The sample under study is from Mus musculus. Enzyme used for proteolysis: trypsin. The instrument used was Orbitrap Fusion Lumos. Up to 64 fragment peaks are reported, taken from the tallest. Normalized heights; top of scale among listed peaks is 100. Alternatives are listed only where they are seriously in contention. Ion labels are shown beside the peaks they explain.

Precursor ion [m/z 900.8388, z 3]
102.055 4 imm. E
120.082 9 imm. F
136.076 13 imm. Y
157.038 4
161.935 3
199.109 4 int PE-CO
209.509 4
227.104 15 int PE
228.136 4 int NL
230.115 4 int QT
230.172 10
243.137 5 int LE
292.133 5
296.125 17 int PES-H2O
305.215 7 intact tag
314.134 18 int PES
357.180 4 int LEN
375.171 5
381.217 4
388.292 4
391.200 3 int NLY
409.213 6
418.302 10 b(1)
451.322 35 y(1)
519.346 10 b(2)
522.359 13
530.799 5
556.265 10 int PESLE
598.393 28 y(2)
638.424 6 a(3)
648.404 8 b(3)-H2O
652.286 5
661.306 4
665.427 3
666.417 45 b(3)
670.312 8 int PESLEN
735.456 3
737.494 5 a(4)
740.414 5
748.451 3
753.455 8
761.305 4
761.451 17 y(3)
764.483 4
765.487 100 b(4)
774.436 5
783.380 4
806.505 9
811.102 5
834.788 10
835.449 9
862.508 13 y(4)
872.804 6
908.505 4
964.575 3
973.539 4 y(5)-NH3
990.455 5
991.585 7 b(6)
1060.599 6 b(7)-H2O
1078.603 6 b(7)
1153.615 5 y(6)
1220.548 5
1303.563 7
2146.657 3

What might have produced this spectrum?
1. [+304.2071]-LTFVPESLENLYQTYFK[+304.2071]: confident, 99%

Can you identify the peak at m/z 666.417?
You are looking at b(3) at m/z 666.417, which corresponds to the first 3 residues (LTF), charge 1+.

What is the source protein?
Adenylate cyclase type 3 (Adcy3, Q8VHH7), residues 55 to 71.

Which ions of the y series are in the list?
y1, y2, y3, y4 and y6.